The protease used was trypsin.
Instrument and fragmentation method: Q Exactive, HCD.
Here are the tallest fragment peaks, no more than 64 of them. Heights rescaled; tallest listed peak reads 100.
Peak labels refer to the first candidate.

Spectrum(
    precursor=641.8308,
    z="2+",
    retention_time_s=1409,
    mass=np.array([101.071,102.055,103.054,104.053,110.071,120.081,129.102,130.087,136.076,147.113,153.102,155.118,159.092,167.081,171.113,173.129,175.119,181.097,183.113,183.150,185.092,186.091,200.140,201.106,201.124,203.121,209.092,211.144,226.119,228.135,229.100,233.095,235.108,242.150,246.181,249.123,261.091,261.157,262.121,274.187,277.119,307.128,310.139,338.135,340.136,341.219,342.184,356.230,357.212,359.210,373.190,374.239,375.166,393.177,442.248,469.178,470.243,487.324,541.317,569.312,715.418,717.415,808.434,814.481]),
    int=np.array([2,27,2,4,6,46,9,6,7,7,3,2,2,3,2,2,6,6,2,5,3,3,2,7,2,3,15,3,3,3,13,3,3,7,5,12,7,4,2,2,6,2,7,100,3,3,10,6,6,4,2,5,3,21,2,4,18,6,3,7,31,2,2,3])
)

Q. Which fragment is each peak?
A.
  101.071 immonium Q
  102.055 immonium E
  104.053 immonium M
  129.102 y1-H2O
  130.087 y1-NH3
  147.113 y1
  181.097 a2
  200.140 int(QV-CO)
  201.106 int(PM-CO)
  209.092 b2
  228.135 int(QV)
  229.100 int(PM)
  233.095 int(EM-CO)
  242.150 int(LQ)
  246.181 y2
  261.091 int(EM)
  310.139 a3
  338.135 b3
  341.219 int(LQV)
  342.184 int(PML)
  356.230 y3-H2O
  357.212 y3-NH3
  373.190 int(MLQ)
  374.239 y3
  469.178 b4
  470.243 int(PMLQ)
  487.324 y4
  569.312 int(PMLQV)
  715.418 y6
  814.481 y7

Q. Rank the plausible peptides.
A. (pyro)-QPEMVPMLQVK (99%)